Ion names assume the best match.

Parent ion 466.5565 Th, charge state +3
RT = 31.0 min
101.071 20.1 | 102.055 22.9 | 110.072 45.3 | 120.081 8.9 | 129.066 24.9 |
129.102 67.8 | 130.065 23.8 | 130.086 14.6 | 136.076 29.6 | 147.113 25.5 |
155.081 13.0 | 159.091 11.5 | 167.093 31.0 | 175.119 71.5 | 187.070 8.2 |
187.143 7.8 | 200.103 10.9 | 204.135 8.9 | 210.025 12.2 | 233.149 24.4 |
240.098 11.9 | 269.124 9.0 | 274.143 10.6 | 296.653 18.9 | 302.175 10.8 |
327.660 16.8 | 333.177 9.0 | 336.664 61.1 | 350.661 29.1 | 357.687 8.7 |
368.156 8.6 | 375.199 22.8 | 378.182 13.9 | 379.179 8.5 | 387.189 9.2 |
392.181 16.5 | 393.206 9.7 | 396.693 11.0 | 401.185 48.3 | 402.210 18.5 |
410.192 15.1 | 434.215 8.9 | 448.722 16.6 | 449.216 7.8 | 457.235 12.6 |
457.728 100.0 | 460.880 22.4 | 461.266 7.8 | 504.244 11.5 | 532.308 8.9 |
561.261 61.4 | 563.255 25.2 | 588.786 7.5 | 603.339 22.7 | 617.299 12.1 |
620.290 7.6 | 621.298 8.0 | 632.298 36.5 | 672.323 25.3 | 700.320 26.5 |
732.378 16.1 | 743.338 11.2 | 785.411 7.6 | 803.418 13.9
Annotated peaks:
* 175.119 = y1+ +R
* 375.199 = y3+ +AE
* 504.244 = y4+ +E
* 561.261 = y5+ +G
* 632.298 = y6+ +A
* 743.338 = y7-NH3+
* 620.290 = b4-H2O+
* 410.192 = b6-H2O++
* 460.880 = p-NH3+++
* 101.071 = imm(Q)
* 102.055 = imm(E)
* 110.072 = imm(H)
* 159.091 = imm(W)
Best candidate: HK[+57.0215]WEQAGEAER
Chance of being right: 35%
Competing matches: H[+57.0215]KWEQAGEAER, probability 25%; HKWE[+57.0215]QAGEAER, probability 10%; [+57.0215]-HKWEQAGEAER, probability 5%

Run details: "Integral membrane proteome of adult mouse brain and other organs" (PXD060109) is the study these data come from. The sample was taken from Mus musculus. Conditions of this sample: genotype: wild type; material: spleen; extract: integral membrane fraction (carbonate-extracted); time: adult. Protein digestion was performed with trypsin.